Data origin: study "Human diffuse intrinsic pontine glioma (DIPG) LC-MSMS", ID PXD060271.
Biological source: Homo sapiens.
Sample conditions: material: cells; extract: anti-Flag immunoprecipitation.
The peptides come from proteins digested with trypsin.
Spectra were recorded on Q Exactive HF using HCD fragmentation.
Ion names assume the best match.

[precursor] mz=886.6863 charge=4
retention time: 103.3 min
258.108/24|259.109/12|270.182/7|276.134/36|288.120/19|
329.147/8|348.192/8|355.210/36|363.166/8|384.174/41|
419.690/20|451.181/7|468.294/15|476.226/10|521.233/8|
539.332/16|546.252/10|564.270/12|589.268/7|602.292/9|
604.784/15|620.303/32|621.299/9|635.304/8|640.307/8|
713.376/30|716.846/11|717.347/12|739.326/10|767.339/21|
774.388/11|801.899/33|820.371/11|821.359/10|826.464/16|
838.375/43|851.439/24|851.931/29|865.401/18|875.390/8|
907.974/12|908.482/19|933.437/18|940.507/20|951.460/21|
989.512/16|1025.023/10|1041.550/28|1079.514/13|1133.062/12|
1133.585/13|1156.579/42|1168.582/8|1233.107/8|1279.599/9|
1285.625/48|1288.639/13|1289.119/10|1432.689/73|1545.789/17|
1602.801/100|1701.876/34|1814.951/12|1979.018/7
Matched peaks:
258.108 → int. QE
259.109 → b2-NH3
270.182 → int. LVG
276.134 → b2
288.120 → int. EAS
329.147 → int. QEA
348.192 → int. AYL
355.210 → y3
363.166 → b3
451.181 → int. SEAY
468.294 → y4
521.233 → b5
539.332 → y5
602.292 → b6-H2O
620.303 → b6
713.376 → y6
716.846 → y12(2+)
717.347 → y12(2+) isotope
767.339 → b7
801.899 → y14(2+)
820.371 → b8-H2O
821.359 → b8-NH3
826.464 → y7
838.375 → b8
851.439 → y15(2+)
907.974 → y16(2+)
908.482 → y16(2+) isotope
933.437 → b9-H2O
940.507 → y8
951.460 → b9
989.512 → y17(2+)
1025.023 → y18(2+)
1041.550 → y9
1079.514 → b10
1133.062 → y20(2+)
1156.579 → y10
1168.582 → y21(2+)
1233.107 → y22(2+)
1279.599 → b12
1285.625 → y11
1288.639 → y23-NH3(2+)
1432.689 → y12
1545.789 → y13
1602.801 → y14
1701.876 → y15
1814.951 → y16
Putative peptide: FQSSAVM[+15.9949]ALQEASEAYLVGLFEDTNLC[+71.0371]AIHAK, highly likely
Mods: oxidation on M7 and propionamide on C27 | Molecular formula: C156H243N39O51S2 | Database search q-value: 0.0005 | From protein: Histone H3.2 (H3C15, Q71DI3) | Residues: 85-116 | Taxon: Homo sapiens | Order taken from the database: F1-Q2, S4-A5, S13-E14, H30-K32